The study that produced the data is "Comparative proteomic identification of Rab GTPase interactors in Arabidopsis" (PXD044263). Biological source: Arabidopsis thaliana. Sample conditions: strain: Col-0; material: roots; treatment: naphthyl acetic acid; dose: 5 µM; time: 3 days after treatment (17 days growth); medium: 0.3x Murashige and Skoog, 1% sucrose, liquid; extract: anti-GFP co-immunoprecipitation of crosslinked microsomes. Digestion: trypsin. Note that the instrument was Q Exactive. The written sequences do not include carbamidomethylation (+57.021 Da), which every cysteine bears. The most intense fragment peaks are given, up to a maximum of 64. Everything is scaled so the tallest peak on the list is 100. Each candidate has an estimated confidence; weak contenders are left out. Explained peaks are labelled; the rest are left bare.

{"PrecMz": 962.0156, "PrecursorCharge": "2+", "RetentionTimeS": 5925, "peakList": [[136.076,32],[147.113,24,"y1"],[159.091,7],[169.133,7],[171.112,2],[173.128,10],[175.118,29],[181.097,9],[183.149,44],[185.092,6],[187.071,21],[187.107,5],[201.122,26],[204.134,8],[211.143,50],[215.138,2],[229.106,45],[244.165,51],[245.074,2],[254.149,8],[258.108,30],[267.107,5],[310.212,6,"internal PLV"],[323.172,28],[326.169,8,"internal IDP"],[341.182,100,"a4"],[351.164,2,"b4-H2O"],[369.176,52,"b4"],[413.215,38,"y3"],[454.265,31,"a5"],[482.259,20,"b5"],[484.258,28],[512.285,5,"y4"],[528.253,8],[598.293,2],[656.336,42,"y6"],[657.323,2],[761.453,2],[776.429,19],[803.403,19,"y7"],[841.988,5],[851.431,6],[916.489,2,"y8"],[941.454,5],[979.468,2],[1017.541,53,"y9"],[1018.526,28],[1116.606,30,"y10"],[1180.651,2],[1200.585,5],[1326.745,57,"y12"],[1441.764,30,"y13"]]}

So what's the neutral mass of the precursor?
1922.017 Da, from (m/z − 1.00728) × 2.

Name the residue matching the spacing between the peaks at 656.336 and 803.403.
The separation is 147.067, consistent with phenylalanine (F) at residue mass 147.068.

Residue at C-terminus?
Lysine [K].

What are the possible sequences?
[Gln->pyro-Glu]-QGSLIDPLVTLFGSVHEK, probability 99%

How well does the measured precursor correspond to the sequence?
Calculated m/z: 962.0147; error: +0.9 ppm.

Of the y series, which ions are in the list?
y1, y3, y4, y6, y7, y8, y9, y10, y12 and y13.

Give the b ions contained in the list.
b4 and b5.

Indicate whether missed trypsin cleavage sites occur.
No site was missed.